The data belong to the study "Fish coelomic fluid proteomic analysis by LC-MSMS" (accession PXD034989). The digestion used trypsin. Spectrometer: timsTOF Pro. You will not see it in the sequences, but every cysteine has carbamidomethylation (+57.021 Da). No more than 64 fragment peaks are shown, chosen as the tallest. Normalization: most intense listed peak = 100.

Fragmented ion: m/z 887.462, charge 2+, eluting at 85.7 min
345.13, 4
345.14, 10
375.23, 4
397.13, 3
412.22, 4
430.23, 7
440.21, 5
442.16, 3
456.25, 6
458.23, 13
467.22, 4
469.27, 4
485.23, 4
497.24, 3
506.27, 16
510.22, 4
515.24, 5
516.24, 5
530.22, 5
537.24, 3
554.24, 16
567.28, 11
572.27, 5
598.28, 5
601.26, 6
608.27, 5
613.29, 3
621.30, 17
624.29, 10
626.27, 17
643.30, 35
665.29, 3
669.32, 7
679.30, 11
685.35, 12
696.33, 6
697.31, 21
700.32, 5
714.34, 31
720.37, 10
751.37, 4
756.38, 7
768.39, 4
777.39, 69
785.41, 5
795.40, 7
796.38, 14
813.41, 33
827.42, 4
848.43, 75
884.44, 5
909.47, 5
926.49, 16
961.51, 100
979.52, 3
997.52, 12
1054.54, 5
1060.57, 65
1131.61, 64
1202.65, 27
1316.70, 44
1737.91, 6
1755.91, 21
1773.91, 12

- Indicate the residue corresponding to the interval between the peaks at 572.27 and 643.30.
  The gap comes to 71.03. The residue that fits is alanine (A), residue mass 71.04.

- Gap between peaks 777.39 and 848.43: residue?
  The difference is 71.04, which corresponds to alanine (A), residue mass 71.04.

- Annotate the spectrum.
  y(9) = 961.51, y(8) = 848.43, y(7) = 777.39, y(10) = 1060.57, y(11) = 1131.61, y(13) = 1316.70, b(7) = 643.30, b(9) = 813.41, b(8) = 714.34, y(12) = 1202.65, b(8)-NH3 = 697.31, y(5) = 621.30, b(7)-NH3 = 626.27, b(10) = 926.49, y(4) = 506.27, b(9)-NH3 = 796.38, b(5) = 458.23, b(11) = 997.52, prec = 1773.91, y(6) = 720.37, b(4) = 345.14, a(5) = 430.23, b(9)-H2O = 795.40, b(8)-H2O = 696.33, b(10)-NH3 = 909.47, b(6) = 572.27, a(9) = 785.41, b(12) = 1054.54, b(5)-H2O = 440.21, y(3) = 375.23, b(11)-H2O = 979.52

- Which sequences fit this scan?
  GATDINAAVLAGVDMISR [99%]

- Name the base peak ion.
  m/z: 961.51 | Ion: y(9) | Description: the last 9 residues (LAGVDMISR), charge 1+

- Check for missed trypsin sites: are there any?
  Zero.